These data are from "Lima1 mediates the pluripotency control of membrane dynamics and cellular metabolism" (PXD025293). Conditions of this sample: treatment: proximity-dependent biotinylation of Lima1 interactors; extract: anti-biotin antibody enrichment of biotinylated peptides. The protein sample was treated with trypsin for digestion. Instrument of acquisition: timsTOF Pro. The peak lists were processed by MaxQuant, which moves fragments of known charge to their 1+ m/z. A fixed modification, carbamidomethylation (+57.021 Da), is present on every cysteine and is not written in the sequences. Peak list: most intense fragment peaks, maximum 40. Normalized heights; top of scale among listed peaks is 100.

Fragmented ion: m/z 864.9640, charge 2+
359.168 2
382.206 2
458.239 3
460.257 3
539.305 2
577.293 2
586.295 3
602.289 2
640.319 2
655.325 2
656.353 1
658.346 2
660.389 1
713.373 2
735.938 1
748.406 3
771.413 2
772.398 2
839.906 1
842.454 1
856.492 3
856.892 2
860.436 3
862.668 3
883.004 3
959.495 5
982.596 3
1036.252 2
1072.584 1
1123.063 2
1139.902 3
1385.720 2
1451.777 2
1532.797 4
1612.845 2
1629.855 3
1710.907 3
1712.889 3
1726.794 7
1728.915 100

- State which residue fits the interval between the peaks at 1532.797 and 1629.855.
  The separation is 97.058, consistent with proline (P) at residue mass 97.053.

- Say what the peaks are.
  1728.915	prec
959.495	y8
1532.797	y13
1629.855	y14
860.436	y7
458.239	b4
586.295	b5
1385.720	y12
713.373	y6
1612.845	y14-NH3
640.319	b6-NH3
1072.584	y9

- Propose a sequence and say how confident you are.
  VPFNQALVFSNLHSR - 99%

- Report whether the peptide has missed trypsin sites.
  No missed sites.

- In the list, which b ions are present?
  b4 and b5.

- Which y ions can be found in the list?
  y6, y7, y8, y9, y12, y13 and y14.

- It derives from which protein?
  Probable ATP-dependent RNA helicase DDX20 (Ddx20, Q9JJY4), residues 308 to 322 (not unique: other genes encoding it, 1).